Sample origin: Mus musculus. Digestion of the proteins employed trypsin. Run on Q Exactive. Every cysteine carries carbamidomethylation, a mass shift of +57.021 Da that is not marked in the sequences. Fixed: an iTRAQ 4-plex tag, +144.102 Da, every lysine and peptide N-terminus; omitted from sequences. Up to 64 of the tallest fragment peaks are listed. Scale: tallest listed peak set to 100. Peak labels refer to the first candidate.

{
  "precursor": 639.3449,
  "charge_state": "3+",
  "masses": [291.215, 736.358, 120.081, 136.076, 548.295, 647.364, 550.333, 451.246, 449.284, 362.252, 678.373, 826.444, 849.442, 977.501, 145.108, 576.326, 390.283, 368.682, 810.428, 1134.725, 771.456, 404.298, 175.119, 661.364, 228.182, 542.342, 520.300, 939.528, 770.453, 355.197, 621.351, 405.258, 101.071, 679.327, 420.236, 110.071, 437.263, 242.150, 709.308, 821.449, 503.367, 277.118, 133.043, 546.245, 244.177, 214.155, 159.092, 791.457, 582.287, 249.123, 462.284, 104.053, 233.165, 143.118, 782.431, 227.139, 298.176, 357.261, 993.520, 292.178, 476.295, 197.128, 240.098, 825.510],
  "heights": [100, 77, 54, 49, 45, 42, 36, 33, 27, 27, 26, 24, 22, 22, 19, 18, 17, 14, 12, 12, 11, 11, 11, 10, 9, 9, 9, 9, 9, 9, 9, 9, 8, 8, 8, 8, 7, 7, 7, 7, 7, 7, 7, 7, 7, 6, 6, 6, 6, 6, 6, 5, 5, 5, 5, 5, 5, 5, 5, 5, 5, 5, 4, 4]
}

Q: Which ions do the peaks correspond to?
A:
Imm-Q	101.071
Imm-M	104.053
Imm-F	120.081
cleaved tag	145.108
int(IQ-CO)	214.155
int(IQ)	242.150
int(FE-CO)	249.123
int(FE)	277.118
y1	291.215
b1	292.178
y2	362.252
b3	420.236
y3	449.284
a4	520.300
b4	548.295
y4	550.333
y5-H2O	661.364
b6	736.358
a7	821.449
y6	826.444
b7	849.442
y7	939.528
b8	977.501

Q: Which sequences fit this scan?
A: FAGQMGIQLFETSAK
Match probability: 99%

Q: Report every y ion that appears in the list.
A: y1, y2, y3, y4, y6 and y7.

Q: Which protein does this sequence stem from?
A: Ras-related protein Rab-35 (Rab35, Q6PHN9), residues 138 to 152.